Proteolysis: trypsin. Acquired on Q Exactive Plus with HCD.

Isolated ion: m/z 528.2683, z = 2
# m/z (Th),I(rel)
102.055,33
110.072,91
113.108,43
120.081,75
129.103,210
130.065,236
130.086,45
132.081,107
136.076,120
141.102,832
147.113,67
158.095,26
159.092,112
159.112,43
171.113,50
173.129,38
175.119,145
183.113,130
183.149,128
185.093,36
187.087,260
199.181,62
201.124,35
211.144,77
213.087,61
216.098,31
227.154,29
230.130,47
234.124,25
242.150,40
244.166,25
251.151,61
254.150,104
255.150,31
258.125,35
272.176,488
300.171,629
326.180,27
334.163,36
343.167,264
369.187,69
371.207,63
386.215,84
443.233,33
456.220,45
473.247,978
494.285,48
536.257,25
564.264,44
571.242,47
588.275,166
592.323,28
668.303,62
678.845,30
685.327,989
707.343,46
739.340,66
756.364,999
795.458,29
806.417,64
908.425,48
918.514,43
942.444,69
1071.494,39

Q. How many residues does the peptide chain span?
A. A total of 9 residues.

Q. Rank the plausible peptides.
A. LWAPDSPNR
ID confidence: near certain, 99%

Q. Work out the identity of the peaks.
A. 159.092 imm(W); 175.119 y1; 185.093 SP internal; 213.087 PD internal; 230.130 WA-CO internal; 258.125 WA internal; 272.176 a2; 300.171 b2; 334.163 y6-H2O++; 343.167 y6++; 369.187 y3-NH3; 371.207 b3; 386.215 y3; 456.220 y4-NH3; 473.247 y4; 571.242 y5-NH3; 588.275 y5; 668.303 y6-NH3; 685.327 y6; 739.340 y7-NH3; 756.364 y7; 942.444 y8

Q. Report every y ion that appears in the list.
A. y1, y3, y4, y5, y6, y7 and y8.

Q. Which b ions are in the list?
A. b2 and b3.